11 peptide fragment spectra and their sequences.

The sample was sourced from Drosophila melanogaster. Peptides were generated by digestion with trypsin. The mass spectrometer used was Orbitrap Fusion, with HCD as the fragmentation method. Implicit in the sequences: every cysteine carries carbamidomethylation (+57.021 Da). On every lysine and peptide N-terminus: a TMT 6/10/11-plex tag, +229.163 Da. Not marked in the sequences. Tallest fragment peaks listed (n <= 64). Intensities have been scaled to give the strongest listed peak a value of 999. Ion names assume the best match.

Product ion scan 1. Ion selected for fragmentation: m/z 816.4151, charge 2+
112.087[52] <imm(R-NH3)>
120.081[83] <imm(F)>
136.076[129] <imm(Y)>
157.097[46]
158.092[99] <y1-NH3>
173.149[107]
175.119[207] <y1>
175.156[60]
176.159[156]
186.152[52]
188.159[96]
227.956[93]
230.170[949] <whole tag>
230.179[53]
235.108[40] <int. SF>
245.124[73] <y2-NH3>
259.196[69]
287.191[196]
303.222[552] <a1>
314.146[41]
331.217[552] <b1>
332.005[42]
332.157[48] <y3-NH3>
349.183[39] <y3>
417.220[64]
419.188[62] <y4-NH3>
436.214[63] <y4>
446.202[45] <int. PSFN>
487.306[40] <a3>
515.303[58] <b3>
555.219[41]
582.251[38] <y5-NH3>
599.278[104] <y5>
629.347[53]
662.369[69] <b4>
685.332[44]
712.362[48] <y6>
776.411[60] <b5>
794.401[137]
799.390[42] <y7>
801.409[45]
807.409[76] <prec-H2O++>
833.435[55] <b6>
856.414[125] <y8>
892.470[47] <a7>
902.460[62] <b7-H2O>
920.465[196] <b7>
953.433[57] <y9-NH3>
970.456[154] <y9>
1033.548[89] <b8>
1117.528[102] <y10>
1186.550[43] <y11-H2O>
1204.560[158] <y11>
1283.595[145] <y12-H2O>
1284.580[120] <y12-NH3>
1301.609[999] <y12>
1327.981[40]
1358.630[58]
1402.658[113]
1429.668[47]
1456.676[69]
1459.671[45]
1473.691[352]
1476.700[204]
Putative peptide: TPSFNGSLYSSSR
Certainty: secure
Chemical formula: C68[13C]4H111N18[15N]O24; Share of listed intensity explained: 72%

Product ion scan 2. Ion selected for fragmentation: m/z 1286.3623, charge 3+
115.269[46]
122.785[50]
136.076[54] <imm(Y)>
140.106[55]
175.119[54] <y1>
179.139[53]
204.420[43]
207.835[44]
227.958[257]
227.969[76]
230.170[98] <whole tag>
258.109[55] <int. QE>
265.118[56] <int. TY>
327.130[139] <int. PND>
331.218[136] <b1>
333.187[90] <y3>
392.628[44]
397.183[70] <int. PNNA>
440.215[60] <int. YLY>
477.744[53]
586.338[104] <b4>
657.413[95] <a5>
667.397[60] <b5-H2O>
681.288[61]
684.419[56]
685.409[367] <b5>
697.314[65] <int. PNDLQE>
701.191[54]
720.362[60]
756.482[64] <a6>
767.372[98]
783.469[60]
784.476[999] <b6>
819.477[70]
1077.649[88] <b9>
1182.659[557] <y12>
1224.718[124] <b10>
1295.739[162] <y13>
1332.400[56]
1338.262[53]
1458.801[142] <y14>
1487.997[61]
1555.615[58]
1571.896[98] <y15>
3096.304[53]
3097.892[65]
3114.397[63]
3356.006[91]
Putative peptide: TPASVVPPVFPNDLQETTYLYIPNNAVGAIIGTR
Certainty: probable
Chemical formula: C174[13C]4H279N42[15N]O52; Share of listed intensity explained: 69%; Protein: IGF-II mRNA-binding protein, isoform L (Imp, M9NF14); Species: Drosophila melanogaster

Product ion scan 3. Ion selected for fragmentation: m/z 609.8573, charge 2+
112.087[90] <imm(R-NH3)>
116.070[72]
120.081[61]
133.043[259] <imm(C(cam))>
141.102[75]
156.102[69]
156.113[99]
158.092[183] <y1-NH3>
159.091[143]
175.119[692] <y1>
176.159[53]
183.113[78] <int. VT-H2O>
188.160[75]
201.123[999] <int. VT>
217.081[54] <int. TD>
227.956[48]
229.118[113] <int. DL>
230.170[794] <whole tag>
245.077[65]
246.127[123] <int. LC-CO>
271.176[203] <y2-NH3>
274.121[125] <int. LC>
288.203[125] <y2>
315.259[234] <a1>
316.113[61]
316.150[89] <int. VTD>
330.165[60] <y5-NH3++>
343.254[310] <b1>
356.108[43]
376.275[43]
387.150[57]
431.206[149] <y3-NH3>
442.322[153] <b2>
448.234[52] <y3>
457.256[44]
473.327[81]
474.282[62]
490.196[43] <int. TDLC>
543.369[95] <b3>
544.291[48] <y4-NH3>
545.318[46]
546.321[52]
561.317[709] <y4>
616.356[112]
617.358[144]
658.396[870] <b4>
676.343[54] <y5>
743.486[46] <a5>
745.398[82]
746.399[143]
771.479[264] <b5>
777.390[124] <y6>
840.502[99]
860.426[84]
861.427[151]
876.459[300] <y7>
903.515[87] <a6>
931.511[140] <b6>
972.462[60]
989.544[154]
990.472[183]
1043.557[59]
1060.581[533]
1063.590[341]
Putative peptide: IVTDLCLR
Certainty: secure
Chemical formula: C50[13C]4H96N13[15N]O15S; Share of listed intensity explained: 69%; Protein: BRWD3 (BRWD3, Q9VC96); Species: Drosophila melanogaster

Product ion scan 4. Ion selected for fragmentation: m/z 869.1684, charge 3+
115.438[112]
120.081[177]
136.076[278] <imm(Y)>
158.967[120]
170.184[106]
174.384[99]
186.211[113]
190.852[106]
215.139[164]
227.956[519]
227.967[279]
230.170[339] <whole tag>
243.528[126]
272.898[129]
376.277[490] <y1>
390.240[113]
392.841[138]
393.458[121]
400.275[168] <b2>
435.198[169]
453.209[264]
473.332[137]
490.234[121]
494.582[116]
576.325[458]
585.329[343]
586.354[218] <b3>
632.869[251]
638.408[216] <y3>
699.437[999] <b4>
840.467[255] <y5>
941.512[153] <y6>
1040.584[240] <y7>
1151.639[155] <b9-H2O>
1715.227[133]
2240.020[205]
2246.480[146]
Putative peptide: AVWLPGSQTLLAVVTSDYVK
Certainty: probable
Chemical formula: C116[13C]8H199N25[15N]2O33; Share of listed intensity explained: 42%; Protein: Protein purity of essence (poe, Q9VLT5); Species: Drosophila melanogaster

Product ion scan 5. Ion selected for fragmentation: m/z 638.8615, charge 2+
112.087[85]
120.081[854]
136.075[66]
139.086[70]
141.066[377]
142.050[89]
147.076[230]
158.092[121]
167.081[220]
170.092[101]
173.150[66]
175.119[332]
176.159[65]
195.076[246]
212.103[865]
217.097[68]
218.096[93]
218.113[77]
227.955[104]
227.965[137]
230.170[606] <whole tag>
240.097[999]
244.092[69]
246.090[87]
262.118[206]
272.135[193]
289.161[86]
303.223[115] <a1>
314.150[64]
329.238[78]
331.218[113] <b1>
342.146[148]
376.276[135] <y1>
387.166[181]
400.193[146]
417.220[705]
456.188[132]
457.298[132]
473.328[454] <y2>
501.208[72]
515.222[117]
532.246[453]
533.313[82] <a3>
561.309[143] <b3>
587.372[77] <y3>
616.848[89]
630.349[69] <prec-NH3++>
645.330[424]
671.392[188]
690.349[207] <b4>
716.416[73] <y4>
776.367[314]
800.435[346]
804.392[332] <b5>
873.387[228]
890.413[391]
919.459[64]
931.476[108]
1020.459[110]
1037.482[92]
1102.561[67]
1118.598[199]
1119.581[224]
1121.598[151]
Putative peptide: TTEENPK
Certainty: probable
Chemical formula: C49[13C]8H95N11[15N]2O19; Share of listed intensity explained: 18%; Protein: Elongation factor 1-alpha 1 (eEF1alpha1, P08736); Species: Drosophila melanogaster

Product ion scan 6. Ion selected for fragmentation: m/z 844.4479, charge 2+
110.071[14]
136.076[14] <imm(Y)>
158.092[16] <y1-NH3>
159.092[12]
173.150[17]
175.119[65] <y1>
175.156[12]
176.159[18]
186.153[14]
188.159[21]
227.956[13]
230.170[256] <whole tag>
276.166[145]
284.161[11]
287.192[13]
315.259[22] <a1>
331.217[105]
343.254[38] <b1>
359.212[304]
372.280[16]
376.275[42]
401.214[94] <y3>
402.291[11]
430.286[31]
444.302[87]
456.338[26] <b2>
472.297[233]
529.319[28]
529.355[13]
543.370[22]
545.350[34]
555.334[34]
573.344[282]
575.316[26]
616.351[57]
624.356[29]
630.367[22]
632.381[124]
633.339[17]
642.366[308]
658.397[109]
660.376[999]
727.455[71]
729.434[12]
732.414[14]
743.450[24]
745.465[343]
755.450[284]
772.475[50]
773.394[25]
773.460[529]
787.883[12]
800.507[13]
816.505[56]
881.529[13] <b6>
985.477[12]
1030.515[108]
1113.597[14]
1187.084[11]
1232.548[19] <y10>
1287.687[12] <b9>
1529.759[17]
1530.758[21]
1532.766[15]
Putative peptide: LLPDNVQYDPER
Certainty: probable
Chemical formula: C72[13C]4H119N18[15N]O24; Share of listed intensity explained: 11%; Protein: GH12965p (Dmel\CG11127, Q7JRM5); Species: Drosophila melanogaster

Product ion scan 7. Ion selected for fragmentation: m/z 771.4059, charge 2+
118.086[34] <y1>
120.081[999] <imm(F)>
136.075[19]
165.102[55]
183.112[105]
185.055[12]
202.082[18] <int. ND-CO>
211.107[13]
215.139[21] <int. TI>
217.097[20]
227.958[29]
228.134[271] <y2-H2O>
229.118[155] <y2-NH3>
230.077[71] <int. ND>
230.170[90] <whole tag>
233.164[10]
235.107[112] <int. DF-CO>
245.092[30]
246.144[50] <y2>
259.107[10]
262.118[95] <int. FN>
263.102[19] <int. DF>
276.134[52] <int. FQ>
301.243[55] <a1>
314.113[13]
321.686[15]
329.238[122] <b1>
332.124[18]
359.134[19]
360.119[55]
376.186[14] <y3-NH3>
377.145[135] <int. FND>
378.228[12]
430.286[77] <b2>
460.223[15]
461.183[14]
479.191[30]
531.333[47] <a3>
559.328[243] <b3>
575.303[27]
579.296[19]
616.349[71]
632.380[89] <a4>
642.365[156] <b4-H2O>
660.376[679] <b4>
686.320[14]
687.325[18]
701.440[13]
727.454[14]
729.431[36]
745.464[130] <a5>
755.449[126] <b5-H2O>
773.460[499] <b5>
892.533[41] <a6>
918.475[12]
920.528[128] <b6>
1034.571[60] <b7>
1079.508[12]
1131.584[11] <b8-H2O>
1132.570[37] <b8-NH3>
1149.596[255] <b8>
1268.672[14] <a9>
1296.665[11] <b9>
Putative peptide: VTETIFNDFQV
Certainty: secure
Chemical formula: C68[13C]4H109N14[15N]O22; Share of listed intensity explained: 87%; Protein: Stem cell tumor, isoform B (stet, Q9W0E9); Species: Drosophila melanogaster

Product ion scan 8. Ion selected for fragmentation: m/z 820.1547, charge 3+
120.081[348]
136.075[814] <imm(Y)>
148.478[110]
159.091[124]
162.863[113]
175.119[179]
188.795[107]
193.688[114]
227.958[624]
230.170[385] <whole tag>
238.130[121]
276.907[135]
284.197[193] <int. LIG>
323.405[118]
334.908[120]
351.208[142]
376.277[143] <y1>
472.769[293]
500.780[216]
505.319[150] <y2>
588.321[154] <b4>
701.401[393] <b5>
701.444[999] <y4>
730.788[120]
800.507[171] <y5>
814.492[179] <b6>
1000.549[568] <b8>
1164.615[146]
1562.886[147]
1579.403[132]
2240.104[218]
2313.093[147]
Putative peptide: DTAALLEGYVLIGLVPVEK
Certainty: probable
Chemical formula: C109[13C]8H194N22[15N]2O32; Share of listed intensity explained: 52%

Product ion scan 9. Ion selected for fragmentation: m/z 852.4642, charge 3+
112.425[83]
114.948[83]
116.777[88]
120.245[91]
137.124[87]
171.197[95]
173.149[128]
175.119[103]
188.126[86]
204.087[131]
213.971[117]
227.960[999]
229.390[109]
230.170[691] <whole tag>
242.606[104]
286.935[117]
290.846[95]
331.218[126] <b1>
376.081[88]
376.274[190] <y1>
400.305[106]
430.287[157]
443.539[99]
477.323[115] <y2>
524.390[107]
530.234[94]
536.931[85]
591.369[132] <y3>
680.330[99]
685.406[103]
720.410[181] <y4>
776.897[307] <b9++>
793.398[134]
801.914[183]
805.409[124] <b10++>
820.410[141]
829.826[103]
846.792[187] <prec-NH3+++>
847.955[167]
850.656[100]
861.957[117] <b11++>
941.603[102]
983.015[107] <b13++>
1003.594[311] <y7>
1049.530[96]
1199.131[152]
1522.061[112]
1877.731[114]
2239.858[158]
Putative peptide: TIEYDKDNDGLIENTK
Certainty: secure
Chemical formula: C103[13C]12H186N23[15N]3O38; Share of listed intensity explained: 34%

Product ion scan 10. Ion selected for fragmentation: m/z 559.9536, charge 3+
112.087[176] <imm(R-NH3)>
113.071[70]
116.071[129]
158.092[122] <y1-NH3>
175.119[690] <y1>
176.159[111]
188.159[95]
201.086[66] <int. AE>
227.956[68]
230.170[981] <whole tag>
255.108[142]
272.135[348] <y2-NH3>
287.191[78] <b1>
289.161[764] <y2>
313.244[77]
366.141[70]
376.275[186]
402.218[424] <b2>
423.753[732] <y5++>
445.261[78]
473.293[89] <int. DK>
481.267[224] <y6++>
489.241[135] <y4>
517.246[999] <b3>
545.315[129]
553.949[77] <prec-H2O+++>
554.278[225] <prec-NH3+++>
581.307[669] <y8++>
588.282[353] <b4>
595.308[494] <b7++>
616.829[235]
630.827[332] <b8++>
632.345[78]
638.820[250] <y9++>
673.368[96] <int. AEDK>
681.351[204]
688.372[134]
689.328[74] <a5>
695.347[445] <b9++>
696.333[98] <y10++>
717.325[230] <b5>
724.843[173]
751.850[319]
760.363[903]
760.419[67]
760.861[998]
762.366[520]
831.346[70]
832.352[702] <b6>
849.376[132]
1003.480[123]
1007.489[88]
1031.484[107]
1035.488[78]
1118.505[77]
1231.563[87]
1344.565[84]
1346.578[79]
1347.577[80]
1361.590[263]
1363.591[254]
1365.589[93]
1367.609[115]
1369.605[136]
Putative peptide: GDDAEDKAENR
Certainty: secure
Chemical formula: C62[13C]8H114N18[15N]2O27; Share of listed intensity explained: 60%; Protein: Probable prefoldin subunit 2 (Pfdn2, Q9VTE5); Species: Drosophila melanogaster

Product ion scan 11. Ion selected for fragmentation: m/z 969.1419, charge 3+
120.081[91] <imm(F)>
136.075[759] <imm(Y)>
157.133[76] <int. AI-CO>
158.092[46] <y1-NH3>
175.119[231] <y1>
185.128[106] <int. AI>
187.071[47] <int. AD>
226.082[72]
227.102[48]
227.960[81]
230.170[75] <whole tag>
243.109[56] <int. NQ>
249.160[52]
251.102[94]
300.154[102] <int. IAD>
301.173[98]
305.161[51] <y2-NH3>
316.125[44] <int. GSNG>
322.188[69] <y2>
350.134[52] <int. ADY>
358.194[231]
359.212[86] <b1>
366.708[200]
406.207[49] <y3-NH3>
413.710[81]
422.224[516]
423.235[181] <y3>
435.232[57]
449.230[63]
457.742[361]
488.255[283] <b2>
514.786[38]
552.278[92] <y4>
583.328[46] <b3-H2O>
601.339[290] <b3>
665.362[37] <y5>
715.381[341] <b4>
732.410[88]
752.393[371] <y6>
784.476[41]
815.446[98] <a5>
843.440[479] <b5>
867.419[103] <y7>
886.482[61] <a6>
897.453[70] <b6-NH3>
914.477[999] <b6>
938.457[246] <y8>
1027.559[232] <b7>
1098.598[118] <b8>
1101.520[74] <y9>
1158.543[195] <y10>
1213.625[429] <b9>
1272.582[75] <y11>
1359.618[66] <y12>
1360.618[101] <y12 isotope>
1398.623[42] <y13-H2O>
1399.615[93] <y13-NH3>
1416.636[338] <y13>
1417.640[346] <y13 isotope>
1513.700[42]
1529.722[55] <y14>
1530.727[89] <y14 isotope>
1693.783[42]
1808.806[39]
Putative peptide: EELNQAIADYLGSNGYADSLETFR
Certainty: secure
Chemical formula: C124[13C]4H194N31[15N]O45; Share of listed intensity explained: 78%; Protein: Lissencephaly-1 homolog (Lis-1, Q7KNS3); Species: Drosophila melanogaster